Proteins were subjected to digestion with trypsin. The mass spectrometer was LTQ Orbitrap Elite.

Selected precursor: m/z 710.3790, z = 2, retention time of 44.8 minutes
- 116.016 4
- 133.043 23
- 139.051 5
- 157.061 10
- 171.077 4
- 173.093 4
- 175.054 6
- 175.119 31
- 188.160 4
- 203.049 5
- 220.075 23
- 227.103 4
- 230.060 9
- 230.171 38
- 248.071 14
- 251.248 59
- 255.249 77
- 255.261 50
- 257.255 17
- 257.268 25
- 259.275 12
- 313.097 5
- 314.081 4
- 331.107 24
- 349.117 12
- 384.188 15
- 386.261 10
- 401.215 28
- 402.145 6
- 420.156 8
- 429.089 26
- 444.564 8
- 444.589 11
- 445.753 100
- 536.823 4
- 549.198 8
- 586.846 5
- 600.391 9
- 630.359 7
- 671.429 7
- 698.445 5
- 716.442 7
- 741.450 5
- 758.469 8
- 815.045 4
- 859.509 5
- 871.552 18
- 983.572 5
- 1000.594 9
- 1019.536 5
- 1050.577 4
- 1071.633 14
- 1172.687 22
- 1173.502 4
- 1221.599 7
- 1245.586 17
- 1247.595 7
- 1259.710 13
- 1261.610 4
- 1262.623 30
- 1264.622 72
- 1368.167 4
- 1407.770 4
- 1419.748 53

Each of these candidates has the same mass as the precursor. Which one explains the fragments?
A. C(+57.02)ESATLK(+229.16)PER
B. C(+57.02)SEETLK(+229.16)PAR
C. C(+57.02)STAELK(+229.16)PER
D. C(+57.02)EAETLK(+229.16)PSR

Final answer: C, C(+57.02)STAELK(+229.16)PER.

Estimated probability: 99%
Peak labels: 133.043 a1, 175.119 y1, 220.075 a2, 230.060 b2-H2O, 230.171 intact tag, 248.071 b2, 331.107 b3-H2O, 349.117 b3, 384.188 y3-NH3, 401.215 y3, 402.145 b4-H2O, 420.156 b4, 549.198 b5, 586.846 y8++, 600.391 internal ELK(+229.16), 630.359 y9++, 671.429 internal AELK(+229.16), 741.450 y4-NH3, 758.469 y4, 871.552 y5, 983.572 y6-NH3, 1000.594 y6, 1019.536 b7, 1071.633 y7, 1172.687 y8, 1259.710 y9, 1419.748 precursor